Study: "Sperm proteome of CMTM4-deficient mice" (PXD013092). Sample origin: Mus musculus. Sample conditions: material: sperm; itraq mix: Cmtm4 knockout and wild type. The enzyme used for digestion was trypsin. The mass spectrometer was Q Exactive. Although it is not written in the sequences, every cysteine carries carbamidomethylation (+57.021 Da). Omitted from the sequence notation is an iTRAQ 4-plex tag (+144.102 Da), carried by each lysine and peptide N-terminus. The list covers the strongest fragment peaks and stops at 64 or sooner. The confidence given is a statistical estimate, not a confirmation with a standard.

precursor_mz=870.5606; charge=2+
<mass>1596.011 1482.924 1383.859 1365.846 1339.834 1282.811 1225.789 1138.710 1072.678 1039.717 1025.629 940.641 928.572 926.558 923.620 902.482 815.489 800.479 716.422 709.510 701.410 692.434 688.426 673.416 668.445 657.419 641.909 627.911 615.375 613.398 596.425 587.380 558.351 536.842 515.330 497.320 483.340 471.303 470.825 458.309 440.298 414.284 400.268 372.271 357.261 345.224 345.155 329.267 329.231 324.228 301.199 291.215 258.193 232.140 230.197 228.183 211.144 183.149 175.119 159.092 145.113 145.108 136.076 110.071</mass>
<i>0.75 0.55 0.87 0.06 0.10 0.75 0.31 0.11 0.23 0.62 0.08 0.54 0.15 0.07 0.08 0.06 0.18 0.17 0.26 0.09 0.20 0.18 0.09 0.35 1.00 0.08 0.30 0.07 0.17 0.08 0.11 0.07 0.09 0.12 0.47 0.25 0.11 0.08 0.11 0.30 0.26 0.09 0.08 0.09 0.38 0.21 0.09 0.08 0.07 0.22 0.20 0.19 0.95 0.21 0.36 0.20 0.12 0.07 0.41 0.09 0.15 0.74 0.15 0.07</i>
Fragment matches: y1 = 175.12, y2 = 232.14, y3 = 345.22, y6 = 668.45, y7 = 940.64, y7^2+ = 470.83, y8 = 1039.72, y9 = 1225.79, y9^2+ = 613.40, y11 = 1383.86, y11^2+ = 692.43, y12 = 1482.92, b1 = 258.19, b2 = 357.26, b3 = 458.31, b4 = 515.33, b5 = 701.41, b6 = 800.48, b7 = 1072.68, b7^2+ = 536.84, b9 = 1282.81, b9^2+ = 641.91, y7-NH3 = 923.62, y11-H2O = 1365.85, b3-H2O = 440.30, b4-H2O = 497.32, a1 = 230.20, a2 = 329.27, a5 = 673.42, internal PI-CO = 183.15, internal PI = 211.14, internal PII = 324.23, internal TGW = 345.16, internal VK = 372.27, internal KPI = 483.34, internal WVK = 558.35, internal KPII = 596.43, internal GWVK = 615.38, imm W = 159.09, intact tag = 145.11
What it could be:
- LVTGWVKPIIIGR: 0.99
Modifications: only the fixed ones; Molecular formula: C78[13C]6H142N20[15N]2O17; Calculated monoisotopic mass: 1739.1065 Da; Precursor error: +0.1 ppm; Intensity explained: 78%; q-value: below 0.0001; Source protein: Isocitrate dehydrogenase [NADP] cytoplasmic (Idh1, O88844); Position in protein: 120-132; Observed mass: 1739.107 Da; Residues the ladder does not order: P8-I9